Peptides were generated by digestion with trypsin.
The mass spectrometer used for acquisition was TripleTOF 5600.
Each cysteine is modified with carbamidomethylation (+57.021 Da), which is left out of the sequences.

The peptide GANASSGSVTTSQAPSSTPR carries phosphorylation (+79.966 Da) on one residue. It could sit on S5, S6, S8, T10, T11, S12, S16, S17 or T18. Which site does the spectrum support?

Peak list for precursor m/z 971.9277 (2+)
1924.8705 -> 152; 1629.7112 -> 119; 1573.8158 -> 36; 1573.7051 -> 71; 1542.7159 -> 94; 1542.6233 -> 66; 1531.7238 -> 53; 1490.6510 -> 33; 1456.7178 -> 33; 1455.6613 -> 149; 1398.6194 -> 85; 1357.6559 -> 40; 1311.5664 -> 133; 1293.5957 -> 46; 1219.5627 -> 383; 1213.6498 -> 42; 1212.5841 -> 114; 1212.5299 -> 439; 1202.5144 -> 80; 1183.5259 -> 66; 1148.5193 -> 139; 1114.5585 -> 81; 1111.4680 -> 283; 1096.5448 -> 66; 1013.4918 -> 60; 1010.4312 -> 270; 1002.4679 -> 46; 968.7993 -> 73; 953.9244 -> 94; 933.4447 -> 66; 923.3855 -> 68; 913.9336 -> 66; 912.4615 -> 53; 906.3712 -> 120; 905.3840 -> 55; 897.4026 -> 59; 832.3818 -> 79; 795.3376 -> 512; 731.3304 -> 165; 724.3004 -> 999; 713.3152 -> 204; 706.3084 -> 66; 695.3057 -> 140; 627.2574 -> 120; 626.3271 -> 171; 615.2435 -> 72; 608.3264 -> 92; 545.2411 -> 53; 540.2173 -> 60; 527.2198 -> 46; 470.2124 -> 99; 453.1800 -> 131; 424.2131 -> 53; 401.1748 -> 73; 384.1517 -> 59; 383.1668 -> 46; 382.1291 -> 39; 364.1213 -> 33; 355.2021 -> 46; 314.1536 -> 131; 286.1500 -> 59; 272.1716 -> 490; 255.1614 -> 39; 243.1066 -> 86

Modified at T18: GANASSGSVTTSQAPSST[Phospho]PR. Supporting ion data: y3 at 453.1800 and b17 at 1490.6510. Fit: T18, not S17. A modification at T18 accounts for y3 at 453.1800, y4 at 540.2173 and b17 at 1490.6510, whereas one at S16 does not. On the basis of y6 at 724.3004, y7 at 795.3376 and b14 at 1219.5627, the site that fits is T18, not S12.

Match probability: 0.98
Ion assignments: 724.3004 y6, 795.3376 y7, 272.1716 y2, 1212.5299 y11, 1219.5627 b14, 1111.4680 y10, 1010.4312 y9, 713.3152 b9-H2O, 626.3271 y6-H3PO4, 731.3304 b9, 1455.6613 y14, 1148.5193 b13, 453.1800 y3, 627.2574 y5, 906.3712 y8-NH3, 1629.7112 y16, 243.1066 b3, 1398.6194 y13, 1114.5585 y11-H3PO4, 1202.5144 b14-NH3, 832.3818 b10, 401.1748 b5, 615.2435 b8-NH3, 1573.7051 b18-H3PO4, 923.3855 y8, 933.4447 b11, 540.2173 y4, 1013.4918 y10-H3PO4, 384.1517 b5-NH3, 905.3840 y8-H2O, 912.4615 y9-H3PO4, 545.2411 b7, 1531.7238 y16-H3PO4, 355.2021 y3-H3PO4, 383.1668 b5-H2O, 527.2198 b7-H2O, 1002.4679 b12-H2O, 1293.5957 y12-H2O, 1357.6559 y14-H3PO4, 1490.6510 b17